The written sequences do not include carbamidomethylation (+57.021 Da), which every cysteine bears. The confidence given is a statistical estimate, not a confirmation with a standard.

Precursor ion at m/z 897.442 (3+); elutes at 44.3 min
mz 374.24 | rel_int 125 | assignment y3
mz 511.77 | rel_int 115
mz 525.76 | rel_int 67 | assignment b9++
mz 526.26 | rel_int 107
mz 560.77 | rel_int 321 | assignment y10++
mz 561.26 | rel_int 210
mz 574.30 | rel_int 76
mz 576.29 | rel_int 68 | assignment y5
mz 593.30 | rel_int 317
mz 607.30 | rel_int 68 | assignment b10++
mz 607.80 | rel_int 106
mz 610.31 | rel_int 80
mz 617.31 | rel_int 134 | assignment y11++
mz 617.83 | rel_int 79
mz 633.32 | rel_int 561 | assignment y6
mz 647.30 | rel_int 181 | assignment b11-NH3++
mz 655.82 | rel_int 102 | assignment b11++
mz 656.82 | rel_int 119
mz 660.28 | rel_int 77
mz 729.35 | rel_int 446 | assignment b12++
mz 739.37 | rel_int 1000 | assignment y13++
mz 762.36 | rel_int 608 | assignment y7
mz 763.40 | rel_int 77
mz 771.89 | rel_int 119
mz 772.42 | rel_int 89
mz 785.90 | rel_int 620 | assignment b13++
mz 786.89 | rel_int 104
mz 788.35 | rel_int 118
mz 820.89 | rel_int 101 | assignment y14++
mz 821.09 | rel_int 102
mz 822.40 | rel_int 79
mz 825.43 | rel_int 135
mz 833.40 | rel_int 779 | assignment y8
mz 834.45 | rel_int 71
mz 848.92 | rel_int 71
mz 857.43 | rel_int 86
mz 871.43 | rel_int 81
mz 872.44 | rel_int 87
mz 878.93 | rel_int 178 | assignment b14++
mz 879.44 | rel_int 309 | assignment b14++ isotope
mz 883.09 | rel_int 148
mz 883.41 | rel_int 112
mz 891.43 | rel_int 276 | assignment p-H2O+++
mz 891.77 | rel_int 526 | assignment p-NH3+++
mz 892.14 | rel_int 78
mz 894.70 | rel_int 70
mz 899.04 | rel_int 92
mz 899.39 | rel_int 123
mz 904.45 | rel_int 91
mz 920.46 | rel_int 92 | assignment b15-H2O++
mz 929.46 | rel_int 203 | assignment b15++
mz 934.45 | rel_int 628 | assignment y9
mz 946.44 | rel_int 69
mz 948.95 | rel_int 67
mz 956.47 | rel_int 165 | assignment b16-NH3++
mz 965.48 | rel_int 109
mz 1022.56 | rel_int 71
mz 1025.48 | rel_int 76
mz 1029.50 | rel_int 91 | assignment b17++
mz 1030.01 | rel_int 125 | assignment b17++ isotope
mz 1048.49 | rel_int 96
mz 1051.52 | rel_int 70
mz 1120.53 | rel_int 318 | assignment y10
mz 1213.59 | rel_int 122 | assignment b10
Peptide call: LKGDEVFNFYPFLWTAEGSDINK
Assignment confidence: 99%
Mods: none
Molecular formula: C127H180N28O37
Backbone bonds with an ion: 11 of 22
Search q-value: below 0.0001
Neutral mass: 2689.304 Da
Order taken from the database: L1-F9, S19-D20, I21-K23

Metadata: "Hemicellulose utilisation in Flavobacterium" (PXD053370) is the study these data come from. The sample derives from Flavobacterium sp. F52. Experimental condition: material: whole cells; medium: minimal A medium with glucose. The enzyme used for digestion was trypsin. Instrument for these spectra: Orbitrap Fusion.